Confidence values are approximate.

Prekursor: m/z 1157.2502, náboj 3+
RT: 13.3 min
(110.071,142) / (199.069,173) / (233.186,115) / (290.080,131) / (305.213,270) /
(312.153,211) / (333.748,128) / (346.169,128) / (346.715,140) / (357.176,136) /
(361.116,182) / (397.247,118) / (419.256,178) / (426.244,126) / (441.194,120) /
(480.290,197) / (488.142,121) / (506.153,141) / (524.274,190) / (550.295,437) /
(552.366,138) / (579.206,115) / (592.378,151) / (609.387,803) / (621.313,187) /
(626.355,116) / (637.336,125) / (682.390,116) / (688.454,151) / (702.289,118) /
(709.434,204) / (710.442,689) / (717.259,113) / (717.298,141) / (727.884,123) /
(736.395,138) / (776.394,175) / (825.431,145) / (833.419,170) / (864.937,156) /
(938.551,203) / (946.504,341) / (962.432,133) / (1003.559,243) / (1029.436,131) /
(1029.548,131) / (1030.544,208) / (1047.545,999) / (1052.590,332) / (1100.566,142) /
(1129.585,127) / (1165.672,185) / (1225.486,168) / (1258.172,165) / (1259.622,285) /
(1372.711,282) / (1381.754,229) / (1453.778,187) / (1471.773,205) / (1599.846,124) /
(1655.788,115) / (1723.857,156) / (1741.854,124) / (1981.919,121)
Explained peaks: internal-C[+57.0215]E at 290.080; tag ion at 305.213; y4-H2O 2+ at 346.715; internal-VQE at 357.176; internal-EAC[+57.0215] at 361.116; b1 at 419.256; internal-C[+57.0215]ESE at 506.153; b2 at 550.295; y2 at 552.366; y3 at 609.387; y4 at 710.442; b4 at 776.394; b5 at 833.419; y6 at 938.551; b6 at 946.504; b7-H2O at 1029.548; b7 at 1047.545; y7 at 1052.590; y8 at 1165.672; b9 at 1259.622; b10 at 1372.711; y10 at 1381.754; b11-H2O at 1453.778; b11 at 1471.773; b12 at 1599.846; y13-H2O at 1723.857; y13 at 1741.854; y15-NH3 at 1981.919
Sequence: [+304.2071]-NMPEGLTPDLVQEAC[+57.0215]ESELNEVTGTK[+304.2071], probability 0.99
Modifications: a TMTpro tag on the N-terminus, carbamidomethylation on C15 and a TMTpro tag on K26; Chemical formula: C134[13C]14H243N33[15N]4O53S2; Calculated mass: 3468.7249 Da; Matched intensity: 59%; Bond coverage: 18 of 25; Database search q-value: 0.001; Protein's organism: Homo sapiens; Neutral mass: 3468.729 Da; Peptide ends: one end was not made by the enzyme; Order not fixed by the main ion series: P3-E4, P8-D9, A14-E16, S17-E18, E21-V22, T25-K26

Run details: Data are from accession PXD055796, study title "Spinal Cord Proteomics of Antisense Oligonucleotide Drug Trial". In terms of species, the sample is from Homo sapiens. Conditions of this sample: run type: fraction series; material: spinal cord tissue; extract: high-pH reversed-phase peptide fraction; fraction: 55. Proteins were proteolysed with trypsin. Measured on Orbitrap Astral (HCD).